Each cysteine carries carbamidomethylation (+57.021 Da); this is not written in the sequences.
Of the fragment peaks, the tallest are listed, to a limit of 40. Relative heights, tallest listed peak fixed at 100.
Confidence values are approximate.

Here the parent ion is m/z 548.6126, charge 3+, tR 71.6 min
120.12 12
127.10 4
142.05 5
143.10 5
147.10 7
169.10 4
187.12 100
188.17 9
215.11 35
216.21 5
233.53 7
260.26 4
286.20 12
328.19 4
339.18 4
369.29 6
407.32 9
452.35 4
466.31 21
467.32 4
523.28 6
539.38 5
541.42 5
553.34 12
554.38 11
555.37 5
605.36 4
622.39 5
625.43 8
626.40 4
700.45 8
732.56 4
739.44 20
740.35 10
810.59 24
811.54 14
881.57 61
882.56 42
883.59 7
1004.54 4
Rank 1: EGGLLAVSGCFSPPPR
Conf.: 0.90
Runners-up: n/a
PTMs: only the fixed ones | Monoisotopic mass: 1642.8137 Da | Explained intensity: 37% | Cleavages seen: 7 of 15 | Observed mass: 1642.816 Da
Peak labels:
120.12	imm F
169.10	b2-H2O
187.12	b2
339.18	b4-H2O
369.29	y3
452.35	b5-H2O
466.31	y4
467.32	y4 M+1
523.28	b6-H2O
541.42	b6
553.34	y5
622.39	b7-H2O
700.45	y6
1004.54	y9

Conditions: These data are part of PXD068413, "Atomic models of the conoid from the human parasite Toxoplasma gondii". The sample originates from Toxoplasma gondii. The peptides result from digestion with trypsin. Run on Orbitrap Eclipse. Fragment masses are of low resolution, good to about 0.5 m/z.